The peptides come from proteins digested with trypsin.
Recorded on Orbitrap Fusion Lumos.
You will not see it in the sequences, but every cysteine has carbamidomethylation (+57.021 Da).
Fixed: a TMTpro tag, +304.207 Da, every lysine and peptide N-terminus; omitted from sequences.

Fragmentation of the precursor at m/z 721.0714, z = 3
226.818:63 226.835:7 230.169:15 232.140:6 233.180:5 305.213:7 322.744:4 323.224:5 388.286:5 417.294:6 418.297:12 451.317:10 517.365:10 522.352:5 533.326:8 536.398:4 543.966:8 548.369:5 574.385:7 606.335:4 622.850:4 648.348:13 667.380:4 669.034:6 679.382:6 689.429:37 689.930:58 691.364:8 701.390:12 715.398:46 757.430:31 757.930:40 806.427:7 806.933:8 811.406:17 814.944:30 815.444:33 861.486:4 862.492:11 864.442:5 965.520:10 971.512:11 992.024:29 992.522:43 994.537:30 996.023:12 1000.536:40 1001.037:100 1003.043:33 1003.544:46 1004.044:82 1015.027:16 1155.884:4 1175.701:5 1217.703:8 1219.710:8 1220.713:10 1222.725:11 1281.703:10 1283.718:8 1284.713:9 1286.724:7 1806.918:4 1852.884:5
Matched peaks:
y2	232.140
y7	811.406
y10++	757.430
y11++	814.944
b1	418.297
b2	533.326
b3	648.348
y11-NH3++	806.427
b6-NH3++	667.380
prec-NH3+++	715.398
intact tag	305.213
y10++ isotope	757.930
y11-NH3++ isotope	806.933
y11++ isotope	815.444
Top candidate: LDDKNRPTFAYGR, probability 90%
Modifications: only the fixed ones
Formula: C84[13C]14H155N23[15N]4O27
Theoretical neutral mass: 2160.1937 Da
Mass error: -0.6 ppm
Matched intensity: 23%
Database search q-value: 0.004
Precursor neutral mass: 2160.192 Da